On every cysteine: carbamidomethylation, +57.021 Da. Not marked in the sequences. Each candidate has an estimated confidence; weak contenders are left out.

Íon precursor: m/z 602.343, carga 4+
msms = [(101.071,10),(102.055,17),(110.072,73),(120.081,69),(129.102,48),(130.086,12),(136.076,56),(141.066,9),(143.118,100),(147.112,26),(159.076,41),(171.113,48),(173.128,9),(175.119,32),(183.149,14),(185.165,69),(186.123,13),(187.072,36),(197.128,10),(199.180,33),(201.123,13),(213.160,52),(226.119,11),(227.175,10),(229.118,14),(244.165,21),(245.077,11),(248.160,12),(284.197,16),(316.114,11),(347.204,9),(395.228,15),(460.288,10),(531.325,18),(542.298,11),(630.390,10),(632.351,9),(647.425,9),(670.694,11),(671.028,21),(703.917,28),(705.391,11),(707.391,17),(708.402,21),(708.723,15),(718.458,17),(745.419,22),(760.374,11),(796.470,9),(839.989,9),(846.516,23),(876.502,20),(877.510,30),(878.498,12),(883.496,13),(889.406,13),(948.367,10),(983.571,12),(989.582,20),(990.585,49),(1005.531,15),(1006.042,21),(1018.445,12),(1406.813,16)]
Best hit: AVLLDESSGKPINVHQAFVLLR (0.99)
Elemental formula: C109H180N30O31; Explained intensity: 42%; Bond coverage: 13 of 21; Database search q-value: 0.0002; Neutral mass: 2405.343 Da
Labelled peaks: 175.119 y1 | 647.425 y5 | 718.458 y6 | 846.516 y7 | 983.571 y8 | 1406.813 y12 | 703.917 y12(2+) | 796.470 y14(2+) | 531.325 y14(3+) | 839.989 y15(2+) | 883.496 y16(2+) | 632.351 y17(3+) | 1005.531 y18(2+) | 670.694 y18(3+) | 708.402 y19(3+) | 171.113 b2 | 284.197 b3 | 630.390 y5-NH3 | 143.118 a2 | 101.071 Imm-Q | 102.055 Imm-E | 110.072 Imm-H | 120.081 Imm-F | 671.028 y18(3+) iso1

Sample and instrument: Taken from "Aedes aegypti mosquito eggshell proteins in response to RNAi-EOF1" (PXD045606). The specimen is from Aedes aegypti aegypti. Eggshells enriched by Dounce homogenization and filtration, extracted in 6 M guanidine HCl, ethanol precipitated, run 1 cm into SDS-PAGE gel, in-gel trypsin/LysC digestion, Q Exactive Plus nanoESI LC-MS/MS. Proteolysis was carried out with trypsin. Source instrument: Q Exactive Plus.